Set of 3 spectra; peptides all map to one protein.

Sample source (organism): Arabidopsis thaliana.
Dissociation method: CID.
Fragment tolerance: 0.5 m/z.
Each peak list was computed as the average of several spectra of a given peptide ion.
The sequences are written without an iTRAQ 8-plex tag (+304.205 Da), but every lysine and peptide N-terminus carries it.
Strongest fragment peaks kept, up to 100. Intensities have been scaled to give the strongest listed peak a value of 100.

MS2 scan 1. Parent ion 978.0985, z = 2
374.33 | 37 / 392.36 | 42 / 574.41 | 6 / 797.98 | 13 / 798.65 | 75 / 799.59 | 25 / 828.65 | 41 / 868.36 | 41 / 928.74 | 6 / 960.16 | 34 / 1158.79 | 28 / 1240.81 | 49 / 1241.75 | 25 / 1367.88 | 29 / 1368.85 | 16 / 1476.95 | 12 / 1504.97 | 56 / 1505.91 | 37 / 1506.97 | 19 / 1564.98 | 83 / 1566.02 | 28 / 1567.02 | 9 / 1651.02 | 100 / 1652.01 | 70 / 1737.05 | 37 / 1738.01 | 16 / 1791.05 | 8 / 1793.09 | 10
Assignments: 798.65 is y4+; 1240.81 is y8+; 392.36 is b1+; 828.65 is b5+; 1367.88 is b10+; 1504.97 is b11+; 574.41 is a3+; 928.74 is a6+; 1476.95 is a11+; 799.59 is y4+ M+1; 1241.75 is y8+ M+1; 1368.85 is b10+ M+1; 1505.91 is b11+ M+1
Proposed sequence: SPLLLQSNPIHK
Est. probability: 99%

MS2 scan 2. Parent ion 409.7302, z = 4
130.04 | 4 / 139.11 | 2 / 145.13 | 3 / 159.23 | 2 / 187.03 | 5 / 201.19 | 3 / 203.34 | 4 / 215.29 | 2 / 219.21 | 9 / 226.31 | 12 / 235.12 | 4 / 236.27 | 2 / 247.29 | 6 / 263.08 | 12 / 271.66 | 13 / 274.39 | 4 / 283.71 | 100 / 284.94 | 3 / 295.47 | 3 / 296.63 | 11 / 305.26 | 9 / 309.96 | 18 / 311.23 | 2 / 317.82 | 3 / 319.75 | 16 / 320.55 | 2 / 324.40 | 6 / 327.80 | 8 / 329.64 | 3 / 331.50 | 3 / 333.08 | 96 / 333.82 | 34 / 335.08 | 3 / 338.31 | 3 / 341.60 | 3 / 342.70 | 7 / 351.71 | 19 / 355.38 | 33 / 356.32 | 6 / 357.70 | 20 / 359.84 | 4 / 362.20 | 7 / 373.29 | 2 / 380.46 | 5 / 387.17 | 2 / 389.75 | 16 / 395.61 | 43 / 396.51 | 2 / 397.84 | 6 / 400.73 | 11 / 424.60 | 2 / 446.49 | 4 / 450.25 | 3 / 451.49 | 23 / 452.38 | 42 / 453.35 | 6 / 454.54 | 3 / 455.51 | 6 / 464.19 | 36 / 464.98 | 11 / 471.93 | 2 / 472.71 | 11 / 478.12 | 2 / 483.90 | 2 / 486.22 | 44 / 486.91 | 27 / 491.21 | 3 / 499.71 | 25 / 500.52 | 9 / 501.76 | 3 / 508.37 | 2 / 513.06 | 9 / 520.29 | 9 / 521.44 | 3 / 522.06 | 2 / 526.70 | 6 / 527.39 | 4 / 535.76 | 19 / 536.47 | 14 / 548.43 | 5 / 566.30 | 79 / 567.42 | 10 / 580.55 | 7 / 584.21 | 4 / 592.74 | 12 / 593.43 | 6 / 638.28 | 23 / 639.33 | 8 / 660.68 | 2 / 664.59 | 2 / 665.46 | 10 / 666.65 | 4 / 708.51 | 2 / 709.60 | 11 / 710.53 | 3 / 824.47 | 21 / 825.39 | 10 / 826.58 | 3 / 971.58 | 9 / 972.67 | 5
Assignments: 451.49 is y1+; 226.31 is y1++; 566.30 is y2+; 283.71 is y2++; 665.46 is y3+; 464.19 is y5++; 499.71 is y6++; 592.74 is y7++; 452.38 is b1+; 638.28 is b2+; 709.60 is b3+; 355.38 is b3++; 824.47 is b4+; 971.58 is b5+; 486.22 is b5++; 535.76 is b6++; 159.23 is imm. W; 453.35 is b1+ M+1; 567.42 is y2+ M+1; 639.33 is b2+ M+1; 666.65 is y3+ M+1; 710.53 is b3+ M+1; 825.39 is b4+ M+1; 972.67 is b5+ M+1
Proposed sequence: FWADFVDK
Est. probability: 99%

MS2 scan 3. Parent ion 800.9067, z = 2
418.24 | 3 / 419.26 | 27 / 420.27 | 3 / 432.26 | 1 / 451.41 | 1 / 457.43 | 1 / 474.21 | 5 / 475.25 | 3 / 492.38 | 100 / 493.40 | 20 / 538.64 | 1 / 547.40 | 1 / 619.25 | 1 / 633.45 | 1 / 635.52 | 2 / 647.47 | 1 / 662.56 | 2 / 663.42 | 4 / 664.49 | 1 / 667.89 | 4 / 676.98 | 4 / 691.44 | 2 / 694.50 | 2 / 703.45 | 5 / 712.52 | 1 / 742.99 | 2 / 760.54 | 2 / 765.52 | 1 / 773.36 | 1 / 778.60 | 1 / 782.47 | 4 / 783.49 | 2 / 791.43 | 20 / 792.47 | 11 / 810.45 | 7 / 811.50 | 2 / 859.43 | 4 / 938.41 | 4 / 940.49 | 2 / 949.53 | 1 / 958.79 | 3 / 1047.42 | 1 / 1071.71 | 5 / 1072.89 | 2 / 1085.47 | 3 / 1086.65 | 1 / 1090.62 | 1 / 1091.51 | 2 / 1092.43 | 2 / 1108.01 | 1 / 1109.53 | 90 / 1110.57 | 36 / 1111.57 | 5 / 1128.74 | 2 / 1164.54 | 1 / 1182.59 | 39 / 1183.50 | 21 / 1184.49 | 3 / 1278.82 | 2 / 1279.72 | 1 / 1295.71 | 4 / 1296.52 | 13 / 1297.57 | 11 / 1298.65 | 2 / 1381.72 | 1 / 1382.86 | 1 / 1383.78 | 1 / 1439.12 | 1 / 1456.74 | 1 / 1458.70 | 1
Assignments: 492.38 is y4+; 791.43 is y7+; 938.41 is y8+; 1085.47 is y9+; 1182.59 is y10+; 419.26 is b1+; 663.42 is b3+; 810.45 is b4+; 1109.53 is b7+; 474.21 is y4-H2O+; 782.47 is a4+; 420.27 is b1+ M+1; 493.40 is y4+ M+1; 664.49 is b3+ M+1; 811.50 is b4+ M+1; 1086.65 is y9+ M+1; 1110.57 is b7+ M+1; 1183.50 is y10+ M+1
Proposed sequence: NPFFPSDPYGR
Est. probability: 99%

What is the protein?
Glutathione S-transferase U20 (GSTU20, Q8L7C9).

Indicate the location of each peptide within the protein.
SPLLLQSNPIHK (41-52), NPFFPSDPYGR (82-92), FWADFVDK (97-104).

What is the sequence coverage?
They cover 31 of 217 residues (14%).